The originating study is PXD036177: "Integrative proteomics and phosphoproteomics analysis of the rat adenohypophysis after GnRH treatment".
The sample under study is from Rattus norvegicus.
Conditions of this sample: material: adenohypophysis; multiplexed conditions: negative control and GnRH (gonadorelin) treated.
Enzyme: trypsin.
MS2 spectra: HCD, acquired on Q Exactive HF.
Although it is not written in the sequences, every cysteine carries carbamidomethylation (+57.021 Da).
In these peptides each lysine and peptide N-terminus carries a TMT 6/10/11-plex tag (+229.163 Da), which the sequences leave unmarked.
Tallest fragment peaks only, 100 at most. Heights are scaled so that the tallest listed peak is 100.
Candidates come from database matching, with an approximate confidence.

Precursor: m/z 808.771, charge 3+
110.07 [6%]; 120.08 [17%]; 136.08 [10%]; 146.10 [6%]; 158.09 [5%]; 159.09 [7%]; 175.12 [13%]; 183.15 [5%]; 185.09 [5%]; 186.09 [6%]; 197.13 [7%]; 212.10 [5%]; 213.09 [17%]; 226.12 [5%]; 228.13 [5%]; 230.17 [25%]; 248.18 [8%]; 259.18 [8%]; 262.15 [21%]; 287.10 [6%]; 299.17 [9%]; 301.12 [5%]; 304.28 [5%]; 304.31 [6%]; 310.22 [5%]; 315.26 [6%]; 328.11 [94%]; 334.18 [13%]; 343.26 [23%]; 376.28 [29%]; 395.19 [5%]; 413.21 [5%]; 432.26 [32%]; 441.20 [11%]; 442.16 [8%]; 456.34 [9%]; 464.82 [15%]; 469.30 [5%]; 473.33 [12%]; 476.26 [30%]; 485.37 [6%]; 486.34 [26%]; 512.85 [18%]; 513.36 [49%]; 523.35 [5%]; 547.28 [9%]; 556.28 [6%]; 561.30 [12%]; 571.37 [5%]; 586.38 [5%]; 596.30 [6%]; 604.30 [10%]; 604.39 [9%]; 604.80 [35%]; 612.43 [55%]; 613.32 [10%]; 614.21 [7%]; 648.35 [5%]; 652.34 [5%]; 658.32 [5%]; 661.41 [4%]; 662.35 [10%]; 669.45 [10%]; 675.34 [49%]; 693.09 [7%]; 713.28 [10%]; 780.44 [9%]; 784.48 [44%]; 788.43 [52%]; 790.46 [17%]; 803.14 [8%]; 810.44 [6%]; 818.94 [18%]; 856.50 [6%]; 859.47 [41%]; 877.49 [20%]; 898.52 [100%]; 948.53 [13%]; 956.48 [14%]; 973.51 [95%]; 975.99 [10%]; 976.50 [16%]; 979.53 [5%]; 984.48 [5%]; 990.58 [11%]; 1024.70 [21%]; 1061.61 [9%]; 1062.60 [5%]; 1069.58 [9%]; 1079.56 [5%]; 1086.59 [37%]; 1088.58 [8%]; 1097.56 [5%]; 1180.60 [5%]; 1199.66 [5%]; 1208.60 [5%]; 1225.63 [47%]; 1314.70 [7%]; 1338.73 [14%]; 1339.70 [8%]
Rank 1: LGIVGDNPDDLLNALNEGISR 99%
Mods: only the fixed ones
Calculated monoisotopic mass: 2423.2859 Da
Intensity explained: 60%
Protein match: Gephyrin (Gphn, Q03555)
Species: Rattus norvegicus
Precursor neutral mass: 2423.291 Da
Peptide ends: one end was not made by the enzyme
Peaks accounted for: y1-NH3 at 158.09; y1 at 175.12; internal-PD-CO at 185.09; internal-NA at 186.09; internal-NP at 212.10; internal-PD at 213.09; internal-LN at 228.13; tag ion at 230.17; y2 at 262.15; internal-GDN at 287.10; internal-LNA at 299.17; internal-NEG at 301.12; a1 at 315.26; internal-PDD at 328.11; b1 at 343.26; y4 at 432.26; internal-PDDL at 441.20; internal-DNPD at 442.16; a3 at 485.37; b3 at 513.36; y5 at 561.30; b4 at 612.43; y6-NH3 at 658.32; b5 at 669.45; y6 at 675.34; b6 at 784.48; y7 at 788.43; y8 at 859.47; b7 at 898.52; y18²⁺ at 956.48; y9 at 973.51; y10 at 1086.59; y11 at 1199.66; b10-NH3 at 1208.60; b10 at 1225.63; y12 at 1314.70; b11 at 1338.73